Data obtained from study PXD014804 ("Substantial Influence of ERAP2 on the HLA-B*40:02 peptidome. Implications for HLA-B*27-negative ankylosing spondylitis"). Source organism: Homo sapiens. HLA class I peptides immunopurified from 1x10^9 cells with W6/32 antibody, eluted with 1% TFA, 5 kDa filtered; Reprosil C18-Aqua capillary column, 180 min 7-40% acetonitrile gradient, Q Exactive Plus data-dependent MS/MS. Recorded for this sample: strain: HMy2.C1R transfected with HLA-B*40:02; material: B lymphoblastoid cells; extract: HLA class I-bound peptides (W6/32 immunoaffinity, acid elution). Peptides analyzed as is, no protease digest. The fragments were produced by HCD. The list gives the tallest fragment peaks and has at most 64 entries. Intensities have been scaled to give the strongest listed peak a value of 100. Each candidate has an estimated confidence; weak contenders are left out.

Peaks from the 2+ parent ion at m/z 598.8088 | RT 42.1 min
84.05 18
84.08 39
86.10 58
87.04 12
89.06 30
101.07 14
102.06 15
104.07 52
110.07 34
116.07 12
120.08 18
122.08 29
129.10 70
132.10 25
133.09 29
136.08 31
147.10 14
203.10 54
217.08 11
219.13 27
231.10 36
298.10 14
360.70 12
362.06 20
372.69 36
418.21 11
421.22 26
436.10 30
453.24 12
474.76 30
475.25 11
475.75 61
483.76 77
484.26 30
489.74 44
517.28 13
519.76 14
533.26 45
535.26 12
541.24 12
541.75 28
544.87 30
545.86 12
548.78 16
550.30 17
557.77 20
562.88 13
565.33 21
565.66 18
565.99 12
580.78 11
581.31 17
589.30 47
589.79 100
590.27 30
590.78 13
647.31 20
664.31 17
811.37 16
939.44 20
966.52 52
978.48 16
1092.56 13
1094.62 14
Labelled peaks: y1 at 132.10, y2 at 219.13, y4 at 453.24, y5 at 550.30, y8 at 966.52, y8^2+ at 483.76, b2 at 231.10, b4 at 484.26, b5 at 647.31, b6^2+ at 372.69, b7^2+ at 421.22, b8 at 978.48, b8^2+ at 489.74, b9^2+ at 533.26, y8-H2O^2+ at 474.76, y8-NH3^2+ at 475.25, a2 at 203.10, imm. E-H2O at 84.05, imm. L/I at 86.10, imm. E at 102.06, imm. H at 110.07, imm. Y at 136.08
Sequence: TEPRYPPHSL (99%)
Modifications: none | Chemical formula: C54H81N15O16 | Calculated monoisotopic mass: 1195.5986 Da | Share of listed intensity explained: 42% | Bonds covered: 7 of 9 | Protein match: Nuclear receptor corepressor 2 (NCOR2, Q9Y618) | Protein's organism: Homo sapiens | Neutral mass: 1195.603 Da